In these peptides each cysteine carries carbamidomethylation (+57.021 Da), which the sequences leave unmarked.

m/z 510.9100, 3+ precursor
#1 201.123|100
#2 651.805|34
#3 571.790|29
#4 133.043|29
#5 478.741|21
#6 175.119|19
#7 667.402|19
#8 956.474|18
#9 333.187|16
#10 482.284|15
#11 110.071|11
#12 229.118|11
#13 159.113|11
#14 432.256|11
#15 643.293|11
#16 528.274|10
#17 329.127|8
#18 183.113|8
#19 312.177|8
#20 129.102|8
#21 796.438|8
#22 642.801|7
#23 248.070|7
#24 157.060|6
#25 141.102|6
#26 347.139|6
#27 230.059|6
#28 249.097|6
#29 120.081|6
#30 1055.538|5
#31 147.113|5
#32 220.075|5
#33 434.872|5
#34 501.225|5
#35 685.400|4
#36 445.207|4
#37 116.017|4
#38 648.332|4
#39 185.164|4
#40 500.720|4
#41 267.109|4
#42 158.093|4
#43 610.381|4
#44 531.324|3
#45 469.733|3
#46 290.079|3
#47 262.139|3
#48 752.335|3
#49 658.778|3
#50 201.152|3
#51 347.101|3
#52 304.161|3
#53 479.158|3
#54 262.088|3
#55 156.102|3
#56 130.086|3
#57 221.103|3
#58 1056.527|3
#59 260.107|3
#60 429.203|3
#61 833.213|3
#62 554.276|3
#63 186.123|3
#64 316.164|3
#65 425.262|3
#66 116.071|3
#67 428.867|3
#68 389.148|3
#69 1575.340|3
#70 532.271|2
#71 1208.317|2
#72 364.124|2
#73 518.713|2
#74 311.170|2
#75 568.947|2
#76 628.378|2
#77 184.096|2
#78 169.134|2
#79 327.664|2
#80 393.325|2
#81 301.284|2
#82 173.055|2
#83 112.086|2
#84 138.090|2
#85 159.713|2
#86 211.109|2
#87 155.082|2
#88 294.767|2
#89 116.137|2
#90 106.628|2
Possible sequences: {"DLCSVCEGKGLHR": "99%"}
Modifications: only the fixed ones
Formula: C61H103N21O21S2
Theoretical neutral mass: 1529.7079 Da
Mass error: +0.2 ppm
Bonds covered: 11 of 12
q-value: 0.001
Protein match: Sequestosome-1 (SQSTM1, Q13501)
Location: 149-161
Termini: one end was not made by the enzyme
Order taken from the database: D1-L2
Peak identities: 110.071: immonium H; 112.086: immonium R-NH3; 133.043: immonium C(cam); 158.093: y1-NH3; 175.119: y1; 186.123: int(GK); 201.123: a2; 211.109: b2-H2O; 220.075: int(CS-CO); 229.118: b2; 230.059: int(CS-H2O); 248.070: int(CS); 260.107: int(VC); 290.079: int(CE); 312.177: y2; 329.127: int(CSV-H2O); 347.101: int(CEG); 347.139: int(CSV); 389.148: b3; 425.262: y3; 434.872: y11 3+; 469.733: y8-H2O 2+; 478.741: y8 2+; 482.284: y4; 528.274: y9 2+; 571.790: y10 2+; 610.381: y5; 642.801: y11-H2O 2+; 643.293: y11-NH3 2+; 651.805: y11 2+; 667.402: y6; 796.438: y7; 956.474: y8; 1055.538: y9

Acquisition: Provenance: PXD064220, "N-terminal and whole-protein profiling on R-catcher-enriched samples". Source species: Homo sapiens. Sample details: material: cell line lysate, R-catcher-enriched proteins; treatment: R-catcher pull-down (N-terminal arginylation binder); extract: whole-protein tryptic digest, high-pH RPLC fractionated; fraction: high-pH fraction 12. Proteins were digested with trypsin. Instrument used: Q Exactive. Fragmentation used: HCD.